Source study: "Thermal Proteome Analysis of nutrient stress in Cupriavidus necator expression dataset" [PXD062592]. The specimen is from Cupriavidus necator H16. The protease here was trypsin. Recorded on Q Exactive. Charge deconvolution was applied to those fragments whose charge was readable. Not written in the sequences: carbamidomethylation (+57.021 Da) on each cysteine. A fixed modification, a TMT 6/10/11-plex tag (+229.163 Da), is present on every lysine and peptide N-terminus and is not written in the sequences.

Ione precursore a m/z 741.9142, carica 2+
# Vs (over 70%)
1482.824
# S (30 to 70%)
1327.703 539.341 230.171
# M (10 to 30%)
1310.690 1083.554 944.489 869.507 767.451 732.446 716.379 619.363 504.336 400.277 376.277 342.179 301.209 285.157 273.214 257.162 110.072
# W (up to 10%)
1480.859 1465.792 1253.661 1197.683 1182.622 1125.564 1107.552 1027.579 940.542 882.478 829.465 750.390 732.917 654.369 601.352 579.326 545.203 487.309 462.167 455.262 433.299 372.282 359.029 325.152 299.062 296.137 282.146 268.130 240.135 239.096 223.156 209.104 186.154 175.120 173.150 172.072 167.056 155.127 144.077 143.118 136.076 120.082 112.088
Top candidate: AVSNDLDYK, 0.99
Formula: C60[13C]8H109N13[15N]2O21
Monoisotopic mass: 1481.8132 Da
Intensity explained: 52%
Cleavages seen: 8 of 8
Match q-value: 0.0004
Source protein: Threonine synthase (thrC, Q0K9F9)
Taxon: Cupriavidus necator
Measured neutral mass: 1481.814 Da
Fragment assignments:
| m/z | ion |
|---|---|
| 376.277 | y1 |
| 539.341 | y2 |
| 654.369 | y3 |
| 767.451 | y4 |
| 882.478 | y5 |
| 1083.554 | y7 |
| 1182.622 | y8 |
| 301.209 | b1 |
| 400.277 | b2 |
| 487.309 | b3 |
| 601.352 | b4 |
| 716.379 | b5 |
| 829.465 | b6 |
| 944.489 | b7 |
| 1107.552 | b8 |
| 273.214 | a1 |
| 372.282 | a2 |
| 732.917 | p-H2O^2 |
| 1482.824 | p |
| 136.076 | imm Y |
| 230.171 | whole tag |